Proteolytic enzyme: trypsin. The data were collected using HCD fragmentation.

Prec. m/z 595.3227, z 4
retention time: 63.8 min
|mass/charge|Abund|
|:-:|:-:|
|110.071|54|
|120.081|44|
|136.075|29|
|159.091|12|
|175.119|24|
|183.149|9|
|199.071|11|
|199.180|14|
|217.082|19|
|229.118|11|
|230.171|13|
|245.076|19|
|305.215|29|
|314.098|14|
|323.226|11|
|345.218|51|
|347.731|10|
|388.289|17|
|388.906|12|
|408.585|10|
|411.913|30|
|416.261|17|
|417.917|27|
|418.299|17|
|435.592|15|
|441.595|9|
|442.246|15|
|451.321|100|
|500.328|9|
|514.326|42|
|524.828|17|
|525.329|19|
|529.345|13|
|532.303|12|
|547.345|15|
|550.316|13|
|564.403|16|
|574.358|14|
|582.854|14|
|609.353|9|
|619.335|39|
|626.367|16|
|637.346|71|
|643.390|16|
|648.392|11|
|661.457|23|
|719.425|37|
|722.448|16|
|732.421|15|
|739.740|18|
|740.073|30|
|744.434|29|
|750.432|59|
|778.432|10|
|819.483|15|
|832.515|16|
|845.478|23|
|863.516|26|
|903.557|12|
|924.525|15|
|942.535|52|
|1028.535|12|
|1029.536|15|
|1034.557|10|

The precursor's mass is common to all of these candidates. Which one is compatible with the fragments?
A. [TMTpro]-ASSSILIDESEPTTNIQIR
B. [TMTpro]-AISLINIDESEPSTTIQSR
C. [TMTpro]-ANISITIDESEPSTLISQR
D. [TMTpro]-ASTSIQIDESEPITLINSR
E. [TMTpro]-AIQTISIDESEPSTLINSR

Select A ([TMTpro]-ASSSILIDESEPTTNIQIR). Counting the matched b and y ions gives 11 for A, 1 for B, 1 for C, 1 for D and 1 for E.

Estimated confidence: 99%
Fragment matches: [(175.119, "y1"), (416.261, "y3"), (529.345, "y4"), (643.390, "y5"), (744.434, "y6"), (845.478, "y7"), (942.535, "y8"), (550.316, "b3"), (637.346, "b4"), (750.432, "b5"), (863.516, "b6"), (626.367, "y5-17"), (924.525, "y8-18"), (532.303, "b3-18"), (619.335, "b4-18"), (732.421, "b5-18"), (609.353, "a4"), (305.215, "whole tag")]